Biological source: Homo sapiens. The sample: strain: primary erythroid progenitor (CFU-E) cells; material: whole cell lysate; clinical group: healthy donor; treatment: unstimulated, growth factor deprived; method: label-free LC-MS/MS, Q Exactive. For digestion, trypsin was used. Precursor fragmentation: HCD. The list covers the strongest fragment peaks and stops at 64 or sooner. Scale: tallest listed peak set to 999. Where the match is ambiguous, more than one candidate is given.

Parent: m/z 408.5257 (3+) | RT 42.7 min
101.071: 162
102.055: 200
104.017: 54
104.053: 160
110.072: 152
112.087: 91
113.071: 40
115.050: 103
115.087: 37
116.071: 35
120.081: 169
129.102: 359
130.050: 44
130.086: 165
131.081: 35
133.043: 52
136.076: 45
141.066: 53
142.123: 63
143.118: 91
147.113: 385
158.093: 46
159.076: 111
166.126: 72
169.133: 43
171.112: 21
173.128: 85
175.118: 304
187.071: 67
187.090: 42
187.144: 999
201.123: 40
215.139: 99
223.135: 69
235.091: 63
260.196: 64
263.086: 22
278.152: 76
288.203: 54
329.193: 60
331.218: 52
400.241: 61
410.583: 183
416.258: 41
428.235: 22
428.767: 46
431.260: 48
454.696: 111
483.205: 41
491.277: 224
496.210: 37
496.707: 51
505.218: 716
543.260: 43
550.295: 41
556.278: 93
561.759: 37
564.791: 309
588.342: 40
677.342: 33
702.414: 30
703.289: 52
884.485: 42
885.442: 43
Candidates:
1. TITGMC(cam)N(deam)NRR (prob. 90%)
2. TITGMC(cam)NN(deam)RR (prob. 5%)
These differ only in where the modification sits.
PTMs: carbamidomethylation on C6 and deamidation on N7; Elemental formula: C46H82N18O17S2; Monoisotopic mass: 1222.5547 Da; Protein match: Myeloperoxidase (MPO, P05164); Location: 175-184; Observed mass: 1222.555 Da; Order taken from the database: G4-N7
Assigned peaks (best match): 187.144 a2+; 505.218 y8++; 175.118 y1+; 104.053 imm M; 454.696 y7++; 215.139 b2+; 112.087 imm R-NH3; 223.135 y3++; 703.289 y5-NH3+; 331.218 y2+; 133.043 imm C(cam); 496.707 y8-NH3++; 158.093 y1-NH3+; 543.260 y4-NH3+; 561.759 y9++; 496.210 y8-H2O++; 428.235 y3-NH3+